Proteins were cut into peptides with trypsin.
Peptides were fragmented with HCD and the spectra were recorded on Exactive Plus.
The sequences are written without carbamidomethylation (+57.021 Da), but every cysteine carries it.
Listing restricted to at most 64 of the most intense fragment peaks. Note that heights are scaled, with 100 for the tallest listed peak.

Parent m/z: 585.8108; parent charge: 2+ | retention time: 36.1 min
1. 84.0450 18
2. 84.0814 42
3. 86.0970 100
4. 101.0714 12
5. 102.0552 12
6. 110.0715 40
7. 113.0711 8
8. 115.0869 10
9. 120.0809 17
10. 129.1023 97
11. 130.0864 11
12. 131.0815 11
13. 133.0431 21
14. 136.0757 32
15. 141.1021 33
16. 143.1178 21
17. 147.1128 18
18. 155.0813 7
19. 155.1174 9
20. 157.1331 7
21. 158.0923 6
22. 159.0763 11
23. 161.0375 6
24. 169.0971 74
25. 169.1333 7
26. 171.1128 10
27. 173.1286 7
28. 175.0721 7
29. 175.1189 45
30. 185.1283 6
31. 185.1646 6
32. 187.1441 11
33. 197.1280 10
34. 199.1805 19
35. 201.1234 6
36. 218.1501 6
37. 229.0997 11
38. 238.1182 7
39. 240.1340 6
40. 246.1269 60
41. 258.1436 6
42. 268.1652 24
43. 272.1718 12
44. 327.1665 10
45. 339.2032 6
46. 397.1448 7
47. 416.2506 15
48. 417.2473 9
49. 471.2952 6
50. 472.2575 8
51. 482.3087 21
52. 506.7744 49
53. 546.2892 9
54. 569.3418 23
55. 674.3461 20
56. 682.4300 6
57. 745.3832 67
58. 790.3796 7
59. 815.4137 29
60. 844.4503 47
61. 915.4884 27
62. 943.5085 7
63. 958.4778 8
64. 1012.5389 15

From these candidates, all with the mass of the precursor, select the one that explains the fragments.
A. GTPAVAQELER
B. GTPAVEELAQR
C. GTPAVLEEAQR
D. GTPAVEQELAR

Answer: A
Matched b and y ions: 11 for A, 8 for B, 8 for C and 8 for D.

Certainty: 0.99
Peak annotations: immonium E-H2O at 84.0450, immonium L/I at 86.0970, immonium Q at 101.0714, immonium E at 102.0552, a2 at 131.0815, y1-NH3 at 158.0923, b2 at 159.0763, y1 at 175.1189, b3-H2O at 238.1182, int PAV at 268.1652, b4 at 327.1665, int PAVA at 339.2032, y3 at 417.2473, y9++ at 506.7744, y4 at 546.2892, y5 at 674.3461, y6 at 745.3832, y7 at 844.4503, y8 at 915.4884, y9 at 1012.5389